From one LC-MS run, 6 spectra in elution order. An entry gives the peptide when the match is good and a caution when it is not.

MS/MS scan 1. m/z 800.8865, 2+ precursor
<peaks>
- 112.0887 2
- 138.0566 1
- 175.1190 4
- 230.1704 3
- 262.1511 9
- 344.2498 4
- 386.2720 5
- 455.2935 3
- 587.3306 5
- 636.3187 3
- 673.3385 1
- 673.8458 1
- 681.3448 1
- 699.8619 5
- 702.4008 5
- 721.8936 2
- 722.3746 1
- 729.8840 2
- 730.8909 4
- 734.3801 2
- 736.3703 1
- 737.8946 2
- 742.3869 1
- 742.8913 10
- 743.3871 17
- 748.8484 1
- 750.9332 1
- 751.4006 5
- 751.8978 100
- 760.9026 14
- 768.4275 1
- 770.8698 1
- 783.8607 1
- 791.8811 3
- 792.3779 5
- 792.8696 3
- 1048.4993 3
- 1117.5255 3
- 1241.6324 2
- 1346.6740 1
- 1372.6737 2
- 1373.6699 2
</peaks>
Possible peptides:
* (tmt)-RS(ph)GATGGLSGGESR (0.75)
* (tmt)-RSGATGGLS(ph)GGESR (0.10)
The doubt is over which residue is modified.
From protein: Centromere protein V (Cenpv, Q9CXS4) | Protein's organism: Mus musculus | Neutral mass: 1599.758 Da
Marked peaks for the first candidate: 175.1190 is y1 | 230.1704 is intact tag | 262.1511 is y2 | 386.2720 is b1 | 455.2935 is b2-H3PO4 | 751.8978 is parent-H3PO4^2 | 791.8811 is parent-H2O^2 | 792.3779 is parent-NH3^2 | 1048.4993 is y12 | 1117.5255 is y13-H3PO4 | 1241.6324 is b12-H3PO4

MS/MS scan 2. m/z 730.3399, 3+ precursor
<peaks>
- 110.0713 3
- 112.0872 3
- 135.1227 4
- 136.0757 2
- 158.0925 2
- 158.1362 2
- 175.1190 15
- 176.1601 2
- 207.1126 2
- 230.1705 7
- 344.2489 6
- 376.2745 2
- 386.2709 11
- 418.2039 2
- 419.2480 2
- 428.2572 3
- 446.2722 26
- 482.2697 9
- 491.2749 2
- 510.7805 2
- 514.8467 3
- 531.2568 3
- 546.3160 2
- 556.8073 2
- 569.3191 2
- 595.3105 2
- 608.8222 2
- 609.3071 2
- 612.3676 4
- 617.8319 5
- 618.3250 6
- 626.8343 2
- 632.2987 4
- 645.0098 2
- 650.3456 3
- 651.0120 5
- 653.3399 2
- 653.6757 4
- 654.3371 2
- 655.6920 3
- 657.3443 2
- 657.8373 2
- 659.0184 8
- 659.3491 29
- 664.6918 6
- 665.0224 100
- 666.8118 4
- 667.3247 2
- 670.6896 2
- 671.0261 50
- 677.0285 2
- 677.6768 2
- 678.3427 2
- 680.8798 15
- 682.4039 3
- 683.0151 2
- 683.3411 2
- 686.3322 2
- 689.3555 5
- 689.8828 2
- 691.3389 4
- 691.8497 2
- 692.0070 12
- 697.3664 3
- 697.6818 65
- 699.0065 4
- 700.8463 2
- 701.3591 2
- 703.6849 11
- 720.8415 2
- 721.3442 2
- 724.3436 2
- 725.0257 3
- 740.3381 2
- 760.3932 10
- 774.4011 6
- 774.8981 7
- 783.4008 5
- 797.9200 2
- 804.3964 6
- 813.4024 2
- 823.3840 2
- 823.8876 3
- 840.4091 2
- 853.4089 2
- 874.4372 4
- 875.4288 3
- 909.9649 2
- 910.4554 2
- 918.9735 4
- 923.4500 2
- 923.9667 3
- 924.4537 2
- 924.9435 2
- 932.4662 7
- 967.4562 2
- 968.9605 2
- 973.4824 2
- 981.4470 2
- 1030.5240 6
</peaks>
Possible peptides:
* (tmt)-RPES(ph)RGS(ph)GVNAAGDGTIR (0.99)
Modified residues: a TMT 6/10/11-plex tag on the N-terminus, phosphorylation on S4 and phosphorylation on S7 | Elemental formula: C79[13C]4H144N29[15N]O35P2 | Bonds covered: 9 of 17 | From protein: Protein-glutamine gamma-glutamyltransferase K (Tgm1, Q9JLF6) | Protein's organism: Mus musculus | Neutral mass: 2187.998 Da | Order not fixed by the main ion series: P2-E3, S4-S7, G8-V9, G13-D14, G15-I17
Marked peaks: 112.0872 is immonium R-NH3 | 158.0925 is y1-NH3 | 175.1190 is y1 | 230.1705 is intact tag | 386.2709 is b1 | 419.2480 is b5-H3PO4^2 | 428.2572 is y4-H2O | 446.2722 is y4 | 531.2568 is b7-H3PO4^2 | 609.3071 is b9-H3PO4^2 | 612.3676 is b3 | 618.3250 is y6 | 689.3555 is y7 | 697.6818 is parent-H3PO4^3 | 724.3436 is parent-H2O^3 | 740.3381 is y15-H3PO4^2 | 760.3932 is y8 | 823.3840 is b14-H3PO4^2 | 823.8876 is b14-H3PO4^2 isotope | 874.4372 is y9 | 1030.5240 is y11

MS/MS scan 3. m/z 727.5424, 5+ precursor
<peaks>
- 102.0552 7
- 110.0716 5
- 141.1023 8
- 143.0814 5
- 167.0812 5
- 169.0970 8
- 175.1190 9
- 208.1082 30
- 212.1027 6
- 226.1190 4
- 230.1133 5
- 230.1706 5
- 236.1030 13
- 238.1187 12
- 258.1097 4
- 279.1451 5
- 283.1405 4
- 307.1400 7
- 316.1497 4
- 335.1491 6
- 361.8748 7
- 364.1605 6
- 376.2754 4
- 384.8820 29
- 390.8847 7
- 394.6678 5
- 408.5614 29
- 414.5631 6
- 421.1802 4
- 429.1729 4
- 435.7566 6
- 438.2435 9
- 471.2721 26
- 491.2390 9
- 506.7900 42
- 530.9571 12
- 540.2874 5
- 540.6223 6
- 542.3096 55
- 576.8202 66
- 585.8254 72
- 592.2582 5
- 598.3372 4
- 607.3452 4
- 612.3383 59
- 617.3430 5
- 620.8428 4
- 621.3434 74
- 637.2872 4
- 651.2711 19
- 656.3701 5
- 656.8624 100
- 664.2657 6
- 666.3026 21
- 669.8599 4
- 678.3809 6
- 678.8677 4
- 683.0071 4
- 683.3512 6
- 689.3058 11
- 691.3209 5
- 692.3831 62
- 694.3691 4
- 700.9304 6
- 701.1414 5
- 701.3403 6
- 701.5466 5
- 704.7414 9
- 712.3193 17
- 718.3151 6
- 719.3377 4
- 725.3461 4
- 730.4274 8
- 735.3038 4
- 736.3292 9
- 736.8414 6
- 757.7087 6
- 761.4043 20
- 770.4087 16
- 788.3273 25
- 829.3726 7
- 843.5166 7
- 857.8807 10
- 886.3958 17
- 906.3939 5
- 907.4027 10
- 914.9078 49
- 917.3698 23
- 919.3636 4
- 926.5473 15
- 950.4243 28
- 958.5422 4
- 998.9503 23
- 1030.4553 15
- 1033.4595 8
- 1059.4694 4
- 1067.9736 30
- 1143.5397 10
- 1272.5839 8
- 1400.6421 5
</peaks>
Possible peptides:
* (tmt)-RPAASSAAAASAAASS(ph)PAGGGGEAQELLEHC(cam)GVC(cam)R (0.60)
* (tmt)-PRAASSAAAASAAASS(ph)PAGGGGEAQELLEHC(cam)GVC(cam)R (0.35)
The peaks leave doubt about the order of one residue pair.
Neutral mass: 3632.676 Da
Marked peaks for the first candidate: 102.0552 is immonium E | 110.0716 is immonium H | 141.1023 is internal-PA-CO | 143.0814 is internal-AA | 169.0970 is internal-PA | 175.1190 is y1 | 212.1027 is internal-AAS-H2O | 226.1190 is internal-PAG | 230.1133 is internal-AAS | 230.1706 is intact tag | 258.1097 is internal-QE | 283.1405 is internal-PAGG | 335.1491 is y2 | 394.6678 is y6^2 | 435.7566 is b7^2 | 471.2721 is b8^2 | 491.2390 is y4 | 506.7900 is b9^2 | 542.3096 is b10^2 | 576.8202 is b11-H2O^2 | 585.8254 is b11^2 | 612.3383 is b12-H2O^2 | 621.3434 is b12^2 | 651.2711 is y5 | 656.8624 is b13^2 | 666.3026 is y19^3 | 692.3831 is b14^2 | 770.4087 is b16-H3PO4^2 | 788.3273 is y6 | 829.3726 is y14^2 | 857.8807 is y15^2 | 886.3958 is y16^2 | 906.3939 is y17-NH3^2 | 914.9078 is y17^2 | 917.3698 is y7 | 950.4243 is y18^2 | 998.9503 is y19^2 | 1030.4553 is y8 | 1033.4595 is y20-H3PO4^2 | 1143.5397 is y9 | 1272.5839 is y10 | 1400.6421 is y11

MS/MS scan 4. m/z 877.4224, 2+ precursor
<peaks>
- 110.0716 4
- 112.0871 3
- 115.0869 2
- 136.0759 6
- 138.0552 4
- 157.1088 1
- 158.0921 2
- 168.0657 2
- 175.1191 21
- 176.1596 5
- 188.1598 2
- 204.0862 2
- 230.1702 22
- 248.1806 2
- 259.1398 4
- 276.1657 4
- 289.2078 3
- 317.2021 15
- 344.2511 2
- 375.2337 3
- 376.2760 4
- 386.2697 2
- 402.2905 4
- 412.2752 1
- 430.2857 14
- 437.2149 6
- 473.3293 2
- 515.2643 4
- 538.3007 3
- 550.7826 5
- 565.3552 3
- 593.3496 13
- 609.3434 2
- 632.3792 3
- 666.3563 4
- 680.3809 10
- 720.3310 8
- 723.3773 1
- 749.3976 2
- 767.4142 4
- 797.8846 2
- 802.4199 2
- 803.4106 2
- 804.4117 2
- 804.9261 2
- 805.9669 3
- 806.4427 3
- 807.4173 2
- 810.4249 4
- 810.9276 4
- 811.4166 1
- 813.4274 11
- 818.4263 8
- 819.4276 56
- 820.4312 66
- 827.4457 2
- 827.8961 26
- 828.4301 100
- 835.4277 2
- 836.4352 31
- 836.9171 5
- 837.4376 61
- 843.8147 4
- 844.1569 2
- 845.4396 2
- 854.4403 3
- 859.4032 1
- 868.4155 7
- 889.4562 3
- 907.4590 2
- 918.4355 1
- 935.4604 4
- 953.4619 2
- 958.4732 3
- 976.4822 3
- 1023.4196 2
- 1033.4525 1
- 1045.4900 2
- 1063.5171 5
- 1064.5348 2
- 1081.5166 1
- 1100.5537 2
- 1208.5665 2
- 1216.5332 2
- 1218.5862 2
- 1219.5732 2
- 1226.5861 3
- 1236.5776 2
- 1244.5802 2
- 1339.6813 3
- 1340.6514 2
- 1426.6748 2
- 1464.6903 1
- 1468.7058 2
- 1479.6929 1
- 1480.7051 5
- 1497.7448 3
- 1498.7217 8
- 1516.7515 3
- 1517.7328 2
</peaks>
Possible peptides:
* (tmt)-SLYSSS(ph)PGGAYVTR (0.90)
* (tmt)-SLYSS(ph)SPGGAYVTR (0.10)
The doubt is over which residue is modified.
Modified residues: a TMT 6/10/11-plex tag on the N-terminus and phosphorylation on S6 | Elemental formula: C71[13C]4H118N18[15N]O27P | Bonds covered: 12 of 13 | From protein: Vimentin (Vim, P20152) | Protein's organism: Mus musculus | Neutral mass: 1752.830 Da | Order not fixed by the main ion series: G9-A10
Marked peaks for the first candidate: 112.0871 is immonium R-NH3 | 136.0759 is immonium Y | 157.1088 is y1-H2O | 158.0921 is y1-NH3 | 175.1191 is y1 | 230.1702 is intact tag | 259.1398 is y2-NH3 | 276.1657 is y2 | 289.2078 is a1 | 317.2021 is b1 | 375.2337 is y3 | 402.2905 is a2 | 412.2752 is b2-H2O | 430.2857 is b2 | 538.3007 is y4 | 565.3552 is a3 | 593.3496 is b3 | 666.3563 is y6 | 680.3809 is b4 | 723.3773 is y7 | 749.3976 is b5-H2O | 767.4142 is b5 | 802.4199 is y8-H2O | 803.4106 is y8-NH3 | 804.4117 is y8-NH3 isotope | 820.4312 is y8 | 828.4301 is parent-H3PO4^2 | 836.4352 is b6-H3PO4 | 868.4155 is parent-H2O^2 | 889.4562 is y9-H3PO4 | 976.4822 is y10-H3PO4 | 1063.5171 is y11-H3PO4 | 1216.5332 is b10 | 1226.5861 is y12-H3PO4

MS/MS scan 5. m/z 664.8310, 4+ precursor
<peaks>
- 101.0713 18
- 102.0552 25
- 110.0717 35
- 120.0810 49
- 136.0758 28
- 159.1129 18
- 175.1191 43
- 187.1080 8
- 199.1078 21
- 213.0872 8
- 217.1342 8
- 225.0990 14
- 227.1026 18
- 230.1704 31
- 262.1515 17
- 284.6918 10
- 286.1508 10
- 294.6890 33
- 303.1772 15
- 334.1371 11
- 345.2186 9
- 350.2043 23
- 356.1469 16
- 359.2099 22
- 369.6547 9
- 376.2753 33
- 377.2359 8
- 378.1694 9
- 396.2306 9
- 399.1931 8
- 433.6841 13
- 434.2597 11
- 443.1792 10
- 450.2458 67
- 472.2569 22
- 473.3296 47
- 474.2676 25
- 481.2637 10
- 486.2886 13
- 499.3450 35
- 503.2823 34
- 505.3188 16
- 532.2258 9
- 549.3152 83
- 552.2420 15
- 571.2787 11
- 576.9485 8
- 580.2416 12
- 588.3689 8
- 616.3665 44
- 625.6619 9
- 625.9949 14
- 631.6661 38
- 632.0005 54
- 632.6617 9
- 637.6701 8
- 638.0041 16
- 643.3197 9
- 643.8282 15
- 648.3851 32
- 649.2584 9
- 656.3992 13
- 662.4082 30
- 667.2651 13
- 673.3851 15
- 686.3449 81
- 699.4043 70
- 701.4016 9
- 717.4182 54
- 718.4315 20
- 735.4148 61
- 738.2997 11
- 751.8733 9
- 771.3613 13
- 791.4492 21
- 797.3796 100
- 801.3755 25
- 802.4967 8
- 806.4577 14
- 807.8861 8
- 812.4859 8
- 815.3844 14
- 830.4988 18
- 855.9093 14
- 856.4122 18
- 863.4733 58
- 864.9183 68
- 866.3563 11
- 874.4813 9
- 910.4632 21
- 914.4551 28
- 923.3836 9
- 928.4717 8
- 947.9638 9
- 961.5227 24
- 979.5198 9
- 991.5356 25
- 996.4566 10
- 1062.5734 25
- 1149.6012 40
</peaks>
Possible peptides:
* (tmt)-FGS(ph)LTLPEESHSAQGASVVFQR (0.99)
Modified residues: a TMT 6/10/11-plex tag on the N-terminus and phosphorylation on S3 | Elemental formula: C111[13C]4H180N30[15N]O39P | Bonds covered: 17 of 21 | From protein: Regulator of microtubule dynamics protein 2 (Rmdn2, Q8BSE0) | Protein's organism: Mus musculus | Neutral mass: 2655.295 Da | Order not fixed by the main ion series: S3-T5, P7-E8, E9-S10
Marked peaks: 101.0713 is immonium Q | 102.0552 is immonium E | 110.0717 is immonium H | 120.0810 is immonium F | 159.1129 is internal-SV-CO | 175.1191 is y1 | 187.1080 is internal-SV | 199.1078 is internal-PE-CO | 225.0990 is internal-SH | 227.1026 is internal-PE | 230.1704 is intact tag | 286.1508 is y2-NH3 | 303.1772 is y2 | 356.1469 is internal-PEE | 359.2099 is y6-H2O^2 | 377.2359 is b1 | 434.2597 is b2 | 443.1792 is internal-PEES | 450.2458 is y3 | 474.2676 is internal-VVFQ | 503.2823 is b3-H3PO4 | 549.3152 is y4 | 576.9485 is y16^3 | 616.3665 is b4-H3PO4 | 643.8282 is y12^2 | 648.3851 is y5 | 667.2651 is internal-PEESHS | 717.4182 is b5-H3PO4 | 735.4148 is y6 | 751.8733 is y14^2 | 797.3796 is b5-H2O | 806.4577 is y7 | 807.8861 is y15-NH3^2 | 815.3844 is b5 | 830.4988 is b6-H3PO4 | 855.9093 is y16-H2O^2 | 856.4122 is y16-NH3^2 | 863.4733 is y8 | 864.9183 is y16^2 | 910.4632 is b6-H2O | 928.4717 is b6 | 991.5356 is y9 | 996.4566 is b17-NH3^2 | 1062.5734 is y10 | 1149.6012 is y11

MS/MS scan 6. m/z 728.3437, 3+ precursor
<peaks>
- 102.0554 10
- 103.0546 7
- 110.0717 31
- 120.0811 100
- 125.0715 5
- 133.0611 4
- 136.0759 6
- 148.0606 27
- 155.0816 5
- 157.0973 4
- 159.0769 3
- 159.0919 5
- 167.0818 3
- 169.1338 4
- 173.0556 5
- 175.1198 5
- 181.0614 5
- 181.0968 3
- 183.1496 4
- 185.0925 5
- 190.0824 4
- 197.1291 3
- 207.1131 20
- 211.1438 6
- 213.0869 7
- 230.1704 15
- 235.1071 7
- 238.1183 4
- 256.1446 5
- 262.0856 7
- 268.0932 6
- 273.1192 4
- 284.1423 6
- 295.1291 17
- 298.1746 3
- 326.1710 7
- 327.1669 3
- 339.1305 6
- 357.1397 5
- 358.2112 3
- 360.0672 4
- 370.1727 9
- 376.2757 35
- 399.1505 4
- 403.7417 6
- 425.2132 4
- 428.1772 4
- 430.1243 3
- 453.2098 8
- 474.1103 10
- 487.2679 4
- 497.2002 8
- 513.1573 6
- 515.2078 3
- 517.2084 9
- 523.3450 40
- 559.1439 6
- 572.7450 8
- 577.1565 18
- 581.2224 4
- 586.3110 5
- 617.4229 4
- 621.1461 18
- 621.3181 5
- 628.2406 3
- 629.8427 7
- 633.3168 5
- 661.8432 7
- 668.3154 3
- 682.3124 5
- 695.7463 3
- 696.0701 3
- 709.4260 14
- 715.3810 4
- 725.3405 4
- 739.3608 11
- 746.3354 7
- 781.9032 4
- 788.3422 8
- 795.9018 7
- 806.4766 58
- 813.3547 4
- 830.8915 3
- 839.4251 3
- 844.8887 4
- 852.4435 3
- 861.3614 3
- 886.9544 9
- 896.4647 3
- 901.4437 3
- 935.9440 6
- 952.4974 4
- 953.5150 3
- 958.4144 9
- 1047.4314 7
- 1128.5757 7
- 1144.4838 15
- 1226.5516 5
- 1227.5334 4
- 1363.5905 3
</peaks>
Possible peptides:
* (tmt)-TSS(ph)LDNEGLHPDLLSFE (0.50)
* (tmt)-TS(ph)SLDNEGLHPDLLSFE (0.40)
* (tmt)-T(ph)SSLDNEGLHPDLLSFE (0.05)
The doubt is over which residue is modified.
From protein: Predicted gene 7694 (Gm7694, J3QNH8) | Protein's organism: Mus musculus | Neutral mass: 2182.009 Da
Marked peaks for the first candidate: 102.0554 is immonium E | 110.0717 is immonium H | 120.0811 is immonium F | 148.0606 is y1 | 230.1704 is intact tag | 295.1291 is y2 | 326.1710 is internal-PDL | 487.2679 is b3-H3PO4 | 633.3168 is b10-H3PO4^2 | 682.3124 is b10^2 | 715.3810 is b5-H3PO4 | 739.3608 is b12-H3PO4^2 | 788.3422 is b12^2 | 795.9018 is b13-H3PO4^2 | 813.3547 is b5 | 844.8887 is b13^2 | 852.4435 is b14-H3PO4^2 | 901.4437 is b14^2 | 935.9440 is b15-H2O^2 | 1128.5757 is b9-H3PO4 | 1226.5516 is b9 | 1363.5905 is b10

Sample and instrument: The sample was taken from Mus musculus. Sample conditions: material: liver; extract: phosphopeptides (IMAC enrichment). Protease used: trypsin. Fragmentation was carried out by HCD, with Q Exactive Plus as the instrument.